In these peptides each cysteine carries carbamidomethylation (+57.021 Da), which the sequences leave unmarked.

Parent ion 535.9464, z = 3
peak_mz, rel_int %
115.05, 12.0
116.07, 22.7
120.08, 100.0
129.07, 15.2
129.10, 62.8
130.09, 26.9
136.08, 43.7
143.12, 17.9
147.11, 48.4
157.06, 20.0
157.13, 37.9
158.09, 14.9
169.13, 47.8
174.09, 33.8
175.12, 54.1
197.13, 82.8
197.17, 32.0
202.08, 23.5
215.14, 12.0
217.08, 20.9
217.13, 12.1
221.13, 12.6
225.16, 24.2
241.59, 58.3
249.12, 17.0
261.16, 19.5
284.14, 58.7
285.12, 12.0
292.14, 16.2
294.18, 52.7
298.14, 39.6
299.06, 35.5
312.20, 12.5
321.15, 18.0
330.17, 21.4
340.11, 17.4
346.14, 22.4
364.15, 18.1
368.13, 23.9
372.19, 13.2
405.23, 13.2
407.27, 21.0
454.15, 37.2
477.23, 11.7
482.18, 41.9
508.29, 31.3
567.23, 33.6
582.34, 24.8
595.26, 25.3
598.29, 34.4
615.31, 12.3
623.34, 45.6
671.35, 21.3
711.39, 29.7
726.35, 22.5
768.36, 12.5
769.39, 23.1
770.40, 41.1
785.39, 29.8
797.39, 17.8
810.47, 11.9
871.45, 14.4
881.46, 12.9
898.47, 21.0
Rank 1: M[Oxidation]T[Dehydrated]HNLLLNYGLYR
Reliability: fairly high, 85%
Other candidates: none found
Formula: C73H112N20O19S; Calculated mass: 1604.8133 Da; Mass error: +2.5 ppm; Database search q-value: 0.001; Stretches of unproven order: M1-H3, G10-Y12
What each peak is: {"imm Y": 136.08, "y_1-NH3": 158.09, "y_1": 175.12, "b_4 2+": 241.59, "b_5 2+": 298.14, "y_2-NH3": 321.15, "b_3": 368.13, "b_4": 482.18, "y_4": 508.29, "b_5": 595.26, "y_5": 671.35, "y_6-NH3": 768.36, "y_6": 785.39, "y_7-NH3": 881.46, "y_7": 898.47}

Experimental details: The sample analysed here came from Mus musculus. The study asks how diabetes changes the retinal proteome and O-glycoproteome in mice. Retinas from streptozotocin-induced diabetic and vehicle-treated control mice were taken 12 weeks after injection and analysed by global GeLC-MS/MS proteomics, with a separate O-glycan enriched workflow. Digestion was done with trypsin. The mass spectrometer used was LTQ Orbitrap Velos, with HCD as the fragmentation method.